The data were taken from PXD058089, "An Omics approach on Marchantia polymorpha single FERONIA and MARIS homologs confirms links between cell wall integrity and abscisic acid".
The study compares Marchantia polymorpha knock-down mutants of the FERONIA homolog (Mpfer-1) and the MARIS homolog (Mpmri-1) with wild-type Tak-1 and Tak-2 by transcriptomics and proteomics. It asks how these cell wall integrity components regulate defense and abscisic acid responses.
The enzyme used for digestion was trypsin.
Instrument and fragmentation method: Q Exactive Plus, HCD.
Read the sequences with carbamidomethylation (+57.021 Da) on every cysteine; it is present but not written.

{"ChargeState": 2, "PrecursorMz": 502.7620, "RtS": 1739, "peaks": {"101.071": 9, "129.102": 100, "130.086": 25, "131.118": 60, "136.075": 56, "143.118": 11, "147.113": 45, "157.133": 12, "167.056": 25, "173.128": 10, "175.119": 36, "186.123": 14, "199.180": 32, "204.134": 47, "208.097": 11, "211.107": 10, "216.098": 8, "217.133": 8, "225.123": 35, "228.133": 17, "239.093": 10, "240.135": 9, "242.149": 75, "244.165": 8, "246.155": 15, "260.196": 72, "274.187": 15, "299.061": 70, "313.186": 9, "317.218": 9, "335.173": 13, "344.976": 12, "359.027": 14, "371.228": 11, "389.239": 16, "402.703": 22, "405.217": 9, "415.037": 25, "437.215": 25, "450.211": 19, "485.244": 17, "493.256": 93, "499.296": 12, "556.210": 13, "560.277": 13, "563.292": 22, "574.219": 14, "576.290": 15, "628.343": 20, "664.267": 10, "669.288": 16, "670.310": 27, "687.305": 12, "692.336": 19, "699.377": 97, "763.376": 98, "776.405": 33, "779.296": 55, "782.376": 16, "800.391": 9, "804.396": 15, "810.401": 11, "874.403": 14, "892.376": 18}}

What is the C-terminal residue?
Arginine, symbol R.

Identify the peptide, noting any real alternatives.
1. LQAEIQM[+15.9949]R 0.99

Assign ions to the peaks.
y(1)+	175.119
y(3)+	450.211
y(4)+	563.292
y(5)+	692.336
y(6)+	763.376
b(2)+	242.149
b(3)+	313.186
y(4)-CH4SO+	499.296
y(5)-CH4SO+	628.343
y(6)-CH4SO+	699.377
y(7)-NH3+	874.403
y(7)-H2O++	437.215
b(2)-NH3+	225.123
Imm-Q	101.071

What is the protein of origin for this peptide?
Phosphoribulokinase/uridine kinase domain-containing protein (Mp_5g22480, A0AAF6BL48), residues 355 to 362 (not unique: other genes encoding it, 1).

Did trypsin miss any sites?
Missed sites: 0.